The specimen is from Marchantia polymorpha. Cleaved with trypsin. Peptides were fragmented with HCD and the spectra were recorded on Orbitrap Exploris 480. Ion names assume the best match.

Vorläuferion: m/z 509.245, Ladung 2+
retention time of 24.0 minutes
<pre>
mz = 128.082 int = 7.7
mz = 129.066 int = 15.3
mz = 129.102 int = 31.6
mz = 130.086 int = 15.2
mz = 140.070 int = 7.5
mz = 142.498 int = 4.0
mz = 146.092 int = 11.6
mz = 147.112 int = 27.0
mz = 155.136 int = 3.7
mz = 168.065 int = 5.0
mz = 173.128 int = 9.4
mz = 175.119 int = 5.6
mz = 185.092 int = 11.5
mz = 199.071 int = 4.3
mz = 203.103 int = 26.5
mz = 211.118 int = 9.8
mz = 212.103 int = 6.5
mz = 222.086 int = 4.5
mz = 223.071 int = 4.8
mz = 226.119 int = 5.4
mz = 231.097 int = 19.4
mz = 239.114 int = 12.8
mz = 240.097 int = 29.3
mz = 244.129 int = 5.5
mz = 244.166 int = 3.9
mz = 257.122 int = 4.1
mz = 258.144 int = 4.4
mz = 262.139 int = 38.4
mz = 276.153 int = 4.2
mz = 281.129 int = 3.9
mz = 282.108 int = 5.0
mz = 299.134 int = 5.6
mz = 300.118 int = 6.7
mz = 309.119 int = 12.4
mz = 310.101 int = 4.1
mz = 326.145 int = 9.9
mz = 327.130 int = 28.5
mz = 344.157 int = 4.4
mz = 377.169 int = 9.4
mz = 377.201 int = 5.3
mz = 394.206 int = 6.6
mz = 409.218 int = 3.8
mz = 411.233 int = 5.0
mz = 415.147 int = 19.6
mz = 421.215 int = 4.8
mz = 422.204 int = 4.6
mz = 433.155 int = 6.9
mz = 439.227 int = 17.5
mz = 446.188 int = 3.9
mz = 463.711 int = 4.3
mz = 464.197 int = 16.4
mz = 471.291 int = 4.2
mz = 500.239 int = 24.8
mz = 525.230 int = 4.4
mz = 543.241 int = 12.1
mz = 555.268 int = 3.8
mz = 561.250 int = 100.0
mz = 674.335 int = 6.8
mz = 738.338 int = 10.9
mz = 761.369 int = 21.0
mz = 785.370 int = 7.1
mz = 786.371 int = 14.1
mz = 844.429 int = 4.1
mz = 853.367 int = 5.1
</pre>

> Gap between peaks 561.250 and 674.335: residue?
They sit 113.085 apart, and that matches leucine or isoleucine (L/I) (residue mass 113.084).

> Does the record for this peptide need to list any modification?
No, nothing to report.

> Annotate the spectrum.
y1-18: 129.10
y1-17: 130.09
y1: 147.11
int. PS: 185.09
b2-18: 239.11
b2-17: 240.10
y2-18: 244.13
b2: 257.12
y2: 262.14
y5^2: 281.13
int. PSD-18: 282.11
int. PSD: 300.12
b3-18: 326.15
b3-17: 327.13
b3: 344.16
y3: 377.17
int. PSDD: 415.15
b4-18: 439.23
y4-18: 446.19
y4: 464.20
parent-18^2: 500.24
y5-18: 543.24
y5: 561.25
y6: 674.34
b7-18: 738.34
y7: 761.37
b8-18: 853.37

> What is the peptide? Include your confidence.
QQSLPSDDK [99%]

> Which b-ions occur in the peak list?
b2 and b3.

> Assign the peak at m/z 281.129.
For m/z 281.129, the assignment is y5^2: the last 5 residues (PSDDK), charge 2+.

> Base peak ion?
Identity of m/z 561.250: y5 - the last 5 residues (PSDDK), charge 1+.

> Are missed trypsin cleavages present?
No missed cleavages.